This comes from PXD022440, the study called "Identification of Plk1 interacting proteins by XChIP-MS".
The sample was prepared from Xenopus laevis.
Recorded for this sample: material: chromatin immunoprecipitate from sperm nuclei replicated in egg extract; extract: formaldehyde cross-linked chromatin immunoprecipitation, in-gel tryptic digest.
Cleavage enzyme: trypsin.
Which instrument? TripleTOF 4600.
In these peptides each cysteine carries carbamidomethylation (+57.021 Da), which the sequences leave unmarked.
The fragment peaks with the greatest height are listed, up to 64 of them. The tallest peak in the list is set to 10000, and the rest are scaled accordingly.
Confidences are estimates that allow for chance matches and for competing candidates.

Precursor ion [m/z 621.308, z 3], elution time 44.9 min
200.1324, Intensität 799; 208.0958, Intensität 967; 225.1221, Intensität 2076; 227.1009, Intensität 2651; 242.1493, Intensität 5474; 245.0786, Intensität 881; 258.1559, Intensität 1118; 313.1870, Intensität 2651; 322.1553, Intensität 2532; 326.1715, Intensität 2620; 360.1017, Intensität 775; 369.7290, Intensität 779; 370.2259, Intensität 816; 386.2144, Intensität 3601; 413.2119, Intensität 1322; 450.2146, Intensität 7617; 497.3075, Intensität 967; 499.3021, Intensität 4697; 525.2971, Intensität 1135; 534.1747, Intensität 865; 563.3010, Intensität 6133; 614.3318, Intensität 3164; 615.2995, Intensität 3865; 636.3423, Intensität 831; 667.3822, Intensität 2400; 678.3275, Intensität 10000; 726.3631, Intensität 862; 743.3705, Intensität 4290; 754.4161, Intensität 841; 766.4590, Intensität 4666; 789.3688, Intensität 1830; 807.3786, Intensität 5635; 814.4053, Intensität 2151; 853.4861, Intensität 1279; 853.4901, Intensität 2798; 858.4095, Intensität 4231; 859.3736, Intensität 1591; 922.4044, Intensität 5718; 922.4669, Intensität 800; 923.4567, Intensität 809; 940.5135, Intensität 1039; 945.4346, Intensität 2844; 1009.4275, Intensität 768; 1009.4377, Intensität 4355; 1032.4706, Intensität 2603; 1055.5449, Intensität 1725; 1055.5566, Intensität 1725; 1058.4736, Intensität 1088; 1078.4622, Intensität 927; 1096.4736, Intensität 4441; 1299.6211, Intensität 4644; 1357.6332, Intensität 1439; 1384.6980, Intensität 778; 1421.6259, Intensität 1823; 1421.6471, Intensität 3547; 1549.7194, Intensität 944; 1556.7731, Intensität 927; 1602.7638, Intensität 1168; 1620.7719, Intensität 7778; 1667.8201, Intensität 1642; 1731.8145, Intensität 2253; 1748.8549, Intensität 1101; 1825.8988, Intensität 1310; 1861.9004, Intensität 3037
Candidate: LQAKPEVSSDEDIQM[+15.9949]R, 0.99
Mods: oxidation on M15
Calculated monoisotopic mass: 1860.8887 Da
Share of listed intensity explained: 75%
Backbone bonds with an ion: 13 of 15
Residues whose order the peaks leave open: P5-E6, M15-R16
Peak identities: 225.12: b2-NH3, 242.15: b2, 245.08: internal DE, 258.16: y2-CH4SO, 313.19: b3, 322.16: y2, 326.17: internal PEV, 386.21: y3-CH4SO, 450.21: y3, 499.30: y4-CH4SO, 563.30: y4, 614.33: y5-CH4SO, 615.30: p-H2O+++, 667.38: b6, 678.33: y5, 743.37: y6-CH4SO, 766.46: b7, 789.37: y6-H2O, 807.38: y6, 853.49: b8, 922.40: y7, 940.51: b9, 945.43: y8-CH4SO, 1009.43: y8, 1032.47: y9-CH4SO, 1055.54: b10, 1078.46: y9-H2O, 1096.47: y9, 1299.62: b12, 1357.63: y12-CH4SO, 1421.63: y12, 1549.72: y13, 1556.77: y14-CH4SO, 1602.76: y14-H2O, 1620.77: y14, 1731.81: y15-NH3, 1748.85: y15, 1861.90: p